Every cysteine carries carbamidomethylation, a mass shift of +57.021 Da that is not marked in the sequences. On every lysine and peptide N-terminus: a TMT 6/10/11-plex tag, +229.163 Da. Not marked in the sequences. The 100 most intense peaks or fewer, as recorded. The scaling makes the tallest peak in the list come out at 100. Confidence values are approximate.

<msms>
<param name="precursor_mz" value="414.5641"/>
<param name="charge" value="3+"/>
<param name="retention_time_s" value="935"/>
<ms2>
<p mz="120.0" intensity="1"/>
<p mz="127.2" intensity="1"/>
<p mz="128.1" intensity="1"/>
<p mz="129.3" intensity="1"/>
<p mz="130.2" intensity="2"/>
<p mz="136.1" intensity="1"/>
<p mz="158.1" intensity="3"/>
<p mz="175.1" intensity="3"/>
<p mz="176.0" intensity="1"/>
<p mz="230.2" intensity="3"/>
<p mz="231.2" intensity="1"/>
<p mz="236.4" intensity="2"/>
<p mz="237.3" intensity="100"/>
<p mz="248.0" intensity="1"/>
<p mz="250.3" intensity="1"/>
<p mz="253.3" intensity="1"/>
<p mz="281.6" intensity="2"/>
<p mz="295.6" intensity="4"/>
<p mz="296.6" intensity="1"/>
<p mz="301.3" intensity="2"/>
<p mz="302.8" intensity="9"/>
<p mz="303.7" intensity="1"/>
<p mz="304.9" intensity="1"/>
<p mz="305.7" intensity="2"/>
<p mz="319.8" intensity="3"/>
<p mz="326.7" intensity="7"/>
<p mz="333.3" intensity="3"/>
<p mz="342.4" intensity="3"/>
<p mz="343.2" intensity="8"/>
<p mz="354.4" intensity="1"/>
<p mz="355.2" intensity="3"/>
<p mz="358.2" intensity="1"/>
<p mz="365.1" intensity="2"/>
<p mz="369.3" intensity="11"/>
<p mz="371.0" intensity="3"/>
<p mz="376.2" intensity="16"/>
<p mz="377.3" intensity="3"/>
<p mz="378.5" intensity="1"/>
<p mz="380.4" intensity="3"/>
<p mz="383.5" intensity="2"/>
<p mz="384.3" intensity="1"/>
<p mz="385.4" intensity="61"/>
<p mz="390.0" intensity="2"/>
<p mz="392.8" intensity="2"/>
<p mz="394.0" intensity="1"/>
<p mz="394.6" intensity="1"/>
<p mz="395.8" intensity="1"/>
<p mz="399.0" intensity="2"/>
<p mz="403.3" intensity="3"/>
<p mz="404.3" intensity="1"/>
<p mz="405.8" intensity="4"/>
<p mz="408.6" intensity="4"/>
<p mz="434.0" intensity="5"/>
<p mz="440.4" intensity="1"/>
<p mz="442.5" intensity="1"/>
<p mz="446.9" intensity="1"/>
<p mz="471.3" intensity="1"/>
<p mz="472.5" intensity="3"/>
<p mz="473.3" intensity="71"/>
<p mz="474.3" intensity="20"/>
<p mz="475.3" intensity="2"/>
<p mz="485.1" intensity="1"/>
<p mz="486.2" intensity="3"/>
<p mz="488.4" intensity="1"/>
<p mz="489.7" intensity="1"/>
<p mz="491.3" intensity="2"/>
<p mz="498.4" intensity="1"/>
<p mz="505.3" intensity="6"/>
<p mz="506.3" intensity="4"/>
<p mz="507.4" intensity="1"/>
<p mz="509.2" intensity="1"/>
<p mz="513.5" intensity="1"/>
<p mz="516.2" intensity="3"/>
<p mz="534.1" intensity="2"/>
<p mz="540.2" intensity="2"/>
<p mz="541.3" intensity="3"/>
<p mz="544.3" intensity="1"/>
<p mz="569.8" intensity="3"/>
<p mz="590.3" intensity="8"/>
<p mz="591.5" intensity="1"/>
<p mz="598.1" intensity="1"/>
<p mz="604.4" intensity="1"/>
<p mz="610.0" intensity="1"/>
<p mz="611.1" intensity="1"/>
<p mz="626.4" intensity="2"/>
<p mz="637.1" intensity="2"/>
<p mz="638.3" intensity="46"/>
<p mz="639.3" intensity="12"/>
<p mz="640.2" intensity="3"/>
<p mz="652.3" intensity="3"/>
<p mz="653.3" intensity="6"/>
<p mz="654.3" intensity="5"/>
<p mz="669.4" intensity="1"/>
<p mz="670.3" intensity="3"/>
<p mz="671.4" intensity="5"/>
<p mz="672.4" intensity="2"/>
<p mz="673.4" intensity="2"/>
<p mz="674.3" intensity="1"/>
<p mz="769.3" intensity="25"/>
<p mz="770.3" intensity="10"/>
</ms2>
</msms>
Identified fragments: 376.2 [y1 +K], 473.3 [y2 +P], 237.3 [y2++], 302.8 [y3++ +M], 638.3 [b4], 769.3 [b5 +M], 385.4 [b5++], 377.3 [y1 iso1], 474.3 [y2 iso1], 639.3 [b4 iso1], 770.3 [b5 iso1]
Interpretation: GMGYMPK
Confidence: toss-up
Next best: none

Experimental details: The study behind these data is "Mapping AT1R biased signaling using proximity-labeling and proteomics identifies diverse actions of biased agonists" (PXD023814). Species of origin: Homo sapiens. The sample: material: cells (streptavidin-enriched proximity-labeled proteins); genotype: doxycycline-inducible AT1R-APEX overexpression; extract: biotin-streptavidin enrichment; method: TMT multiplexed labeling, Orbitrap. Proteolysis: trypsin. Fragmentation: CID. Fragments were measured at unit resolution, so match them within 0.5 m/z.